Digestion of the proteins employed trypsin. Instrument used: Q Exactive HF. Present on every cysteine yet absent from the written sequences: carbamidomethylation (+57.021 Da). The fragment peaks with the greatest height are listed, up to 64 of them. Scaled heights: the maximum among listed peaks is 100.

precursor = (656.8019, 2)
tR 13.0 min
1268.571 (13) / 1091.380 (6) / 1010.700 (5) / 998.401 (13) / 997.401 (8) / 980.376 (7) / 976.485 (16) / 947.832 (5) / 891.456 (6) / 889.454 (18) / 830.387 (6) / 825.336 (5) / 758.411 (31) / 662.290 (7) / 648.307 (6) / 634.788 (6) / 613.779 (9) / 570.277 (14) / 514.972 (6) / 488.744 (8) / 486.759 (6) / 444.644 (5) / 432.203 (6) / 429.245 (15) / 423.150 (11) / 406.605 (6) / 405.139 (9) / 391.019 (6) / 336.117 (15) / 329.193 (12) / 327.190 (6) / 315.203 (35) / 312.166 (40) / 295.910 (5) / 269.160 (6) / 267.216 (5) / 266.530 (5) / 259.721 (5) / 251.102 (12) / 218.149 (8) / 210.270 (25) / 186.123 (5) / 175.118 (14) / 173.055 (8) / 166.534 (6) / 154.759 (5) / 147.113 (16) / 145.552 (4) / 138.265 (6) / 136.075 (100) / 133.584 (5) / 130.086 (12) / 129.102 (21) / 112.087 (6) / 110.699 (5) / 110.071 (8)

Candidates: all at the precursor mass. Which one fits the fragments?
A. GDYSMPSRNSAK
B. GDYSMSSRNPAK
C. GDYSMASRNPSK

Final answer: B, GDYSMSSRNPAK. Ion matches (b and y): 5 for A, 8 for B and 4 for C.

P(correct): 0.99
Labelled peaks: [(112.09, "immonium R-NH3"), (129.10, "y1-H2O"), (130.09, "y1-NH3"), (136.08, "immonium Y"), (147.11, "y1"), (173.06, "b2"), (218.15, "y2"), (315.20, "y3"), (336.12, "b3"), (405.14, "b4-H2O"), (423.15, "b4"), (429.25, "y4"), (980.38, "b9-H2O"), (998.40, "b9")]